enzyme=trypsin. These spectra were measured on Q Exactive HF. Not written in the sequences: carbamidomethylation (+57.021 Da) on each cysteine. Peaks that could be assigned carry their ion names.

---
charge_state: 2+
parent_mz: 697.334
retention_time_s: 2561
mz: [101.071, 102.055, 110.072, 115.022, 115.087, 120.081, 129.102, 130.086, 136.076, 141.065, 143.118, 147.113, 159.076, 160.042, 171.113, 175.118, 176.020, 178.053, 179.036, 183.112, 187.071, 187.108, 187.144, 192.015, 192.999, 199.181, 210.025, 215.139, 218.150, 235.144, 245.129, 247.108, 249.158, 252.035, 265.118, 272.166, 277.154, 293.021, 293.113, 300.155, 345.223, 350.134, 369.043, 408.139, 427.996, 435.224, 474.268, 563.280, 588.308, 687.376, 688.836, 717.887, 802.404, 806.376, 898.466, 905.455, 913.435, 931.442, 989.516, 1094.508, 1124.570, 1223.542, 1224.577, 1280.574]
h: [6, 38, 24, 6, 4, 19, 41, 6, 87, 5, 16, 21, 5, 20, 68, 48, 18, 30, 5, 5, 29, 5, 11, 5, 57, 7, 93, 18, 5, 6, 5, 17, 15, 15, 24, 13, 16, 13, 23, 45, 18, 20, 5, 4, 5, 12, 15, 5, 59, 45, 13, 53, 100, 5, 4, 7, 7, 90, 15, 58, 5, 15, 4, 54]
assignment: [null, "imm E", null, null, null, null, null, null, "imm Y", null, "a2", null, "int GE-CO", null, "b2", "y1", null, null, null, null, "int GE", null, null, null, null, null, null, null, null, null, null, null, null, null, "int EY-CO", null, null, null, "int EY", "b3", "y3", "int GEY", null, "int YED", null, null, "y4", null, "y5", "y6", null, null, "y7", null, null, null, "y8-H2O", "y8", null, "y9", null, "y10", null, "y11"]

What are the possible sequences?
IGEYEDVNEAVR (confidence 0.99)

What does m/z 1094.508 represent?
That peak, m/z 1094.508, is y9: the last 9 residues (YEDVNEAVR), charge 1+.

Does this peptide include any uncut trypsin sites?
No site was missed.

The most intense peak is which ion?
m/z: 802.404 | Ion: y7 | Description: the last 7 residues (DVNEAVR), charge 1+

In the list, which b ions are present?
b2 and b3.